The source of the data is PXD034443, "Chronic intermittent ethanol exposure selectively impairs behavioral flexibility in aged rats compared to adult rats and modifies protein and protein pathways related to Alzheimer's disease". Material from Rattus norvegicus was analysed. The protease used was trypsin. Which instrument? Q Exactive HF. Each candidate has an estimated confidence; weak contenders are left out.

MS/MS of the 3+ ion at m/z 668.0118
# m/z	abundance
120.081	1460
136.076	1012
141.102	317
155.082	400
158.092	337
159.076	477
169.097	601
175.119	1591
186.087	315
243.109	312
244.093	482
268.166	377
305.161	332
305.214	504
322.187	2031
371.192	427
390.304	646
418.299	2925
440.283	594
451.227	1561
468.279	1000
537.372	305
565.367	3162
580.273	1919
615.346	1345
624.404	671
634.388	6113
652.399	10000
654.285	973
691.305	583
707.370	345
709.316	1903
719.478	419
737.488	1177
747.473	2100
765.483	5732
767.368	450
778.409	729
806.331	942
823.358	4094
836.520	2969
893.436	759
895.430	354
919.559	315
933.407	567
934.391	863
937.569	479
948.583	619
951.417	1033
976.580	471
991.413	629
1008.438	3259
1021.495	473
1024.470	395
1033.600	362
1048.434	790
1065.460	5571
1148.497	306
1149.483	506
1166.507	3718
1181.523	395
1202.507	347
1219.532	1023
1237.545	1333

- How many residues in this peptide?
  Number of residues: 15.

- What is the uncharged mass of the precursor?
  In daltons, 2001.014, from (m/z − 1.00728) × 3.

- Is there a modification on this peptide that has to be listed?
  Yep: a TMTpro tag on the N-terminus.

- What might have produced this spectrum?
  (tmtpro)-LFSLATGGQNEEEFR, very high

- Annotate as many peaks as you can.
  120.08 [immonium F]; 158.09 [y1-NH3]; 159.08 [int TG]; 175.12 [y1]; 186.09 [int GQ]; 243.11 [int QN]; 244.09 [int NE]; 305.16 [y2-NH3]; 305.21 [tag ion]; 322.19 [y2]; 390.30 [a1]; 418.30 [b1]; 451.23 [y3]; 537.37 [a2]; 565.37 [b2]; 580.27 [y4]; 624.40 [a3]; 634.39 [b3-H2O]; 652.40 [b3]; 691.31 [y5-H2O]; 709.32 [y5]; 737.49 [a4]; 747.47 [b4-H2O]; 765.48 [b4]; 806.33 [y6-NH3]; 823.36 [y6]; 836.52 [b5]; 919.56 [b6-H2O]; 933.41 [y7-H2O]; 934.39 [y7-NH3]; 937.57 [b6]; 951.42 [y7]; 976.58 [b7-H2O]; 991.41 [y8-NH3]; 1008.44 [y8]; 1033.60 [b8-H2O]; 1048.43 [y9-NH3]; 1065.46 [y9]; 1148.50 [y10-H2O]; 1149.48 [y10-NH3]; 1166.51 [y10]; 1219.53 [y11-H2O]; 1237.55 [y11]

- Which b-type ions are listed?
  b1, b2, b3, b4, b5 and b6.

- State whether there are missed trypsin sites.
  Missed sites: 0.

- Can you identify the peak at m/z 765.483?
  Peak m/z 765.483 -> b4: the first 4 residues (LFSL), charge 1+.